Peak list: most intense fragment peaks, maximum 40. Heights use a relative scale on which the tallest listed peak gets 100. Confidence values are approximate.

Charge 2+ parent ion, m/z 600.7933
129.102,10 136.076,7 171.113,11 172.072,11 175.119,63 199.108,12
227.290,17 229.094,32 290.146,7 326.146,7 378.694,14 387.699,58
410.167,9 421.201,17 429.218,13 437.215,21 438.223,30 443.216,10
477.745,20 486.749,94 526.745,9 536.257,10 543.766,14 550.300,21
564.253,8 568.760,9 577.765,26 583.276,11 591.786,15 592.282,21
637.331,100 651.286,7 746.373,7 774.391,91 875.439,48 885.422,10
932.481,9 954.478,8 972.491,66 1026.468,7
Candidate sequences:
1. GGNPTHSIFDR (99%)
PTMs: none; Molecular formula: C51H77N17O17; Theoretical neutral mass: 1199.5683 Da; Precursor error: +3.1 ppm; Intensity explained: 85%; Order not shown by the fragments: none
Peak labels:
129.102,10[unknown] 136.076,7[unknown] 171.113,11[int PT-CO] 172.072,11[int GN] 175.119,63[y1] 199.108,12[int PT]
227.290,17[unknown] 229.094,32[b3] 290.146,7[y2] 326.146,7[b4] 378.694,14[y6-H2O^2] 387.699,58[y6^2]
410.167,9[b5-NH3] 421.201,17[unknown] 429.218,13[y7-H2O^2] 437.215,21[y3] 438.223,30[y7^2] 443.216,10[unknown]
477.745,20[y8-H2O^2] 486.749,94[y8^2] 526.745,9[unknown] 536.257,10[a6] 543.766,14[y9^2] 550.300,21[y4]
564.253,8[b6] 568.760,9[unknown] 577.765,26[unknown] 583.276,11[unknown] 591.786,15[prec-H2O^2] 592.282,21[prec-NH3^2]
637.331,100[y5] 651.286,7[b7] 746.373,7[unknown] 774.391,91[y6] 875.439,48[y7] 885.422,10[unknown]
932.481,9[unknown] 954.478,8[y8-H2O] 972.491,66[y8] 1026.468,7[b10]

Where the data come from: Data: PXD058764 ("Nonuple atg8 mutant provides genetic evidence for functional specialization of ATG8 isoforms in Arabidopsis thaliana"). This one is from Arabidopsis thaliana. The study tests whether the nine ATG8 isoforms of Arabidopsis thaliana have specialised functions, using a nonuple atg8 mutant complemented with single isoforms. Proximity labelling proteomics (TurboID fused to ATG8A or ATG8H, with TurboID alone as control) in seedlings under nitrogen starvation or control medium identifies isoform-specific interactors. Sample details: strain: Col-0; material: seedlings, 7-day-old; extract: streptavidin pull-down of biotinylated proteins, on-bead trypsin digest. The protease here was trypsin. Which instrument and fragmentation? Orbitrap Exploris 480 and HCD.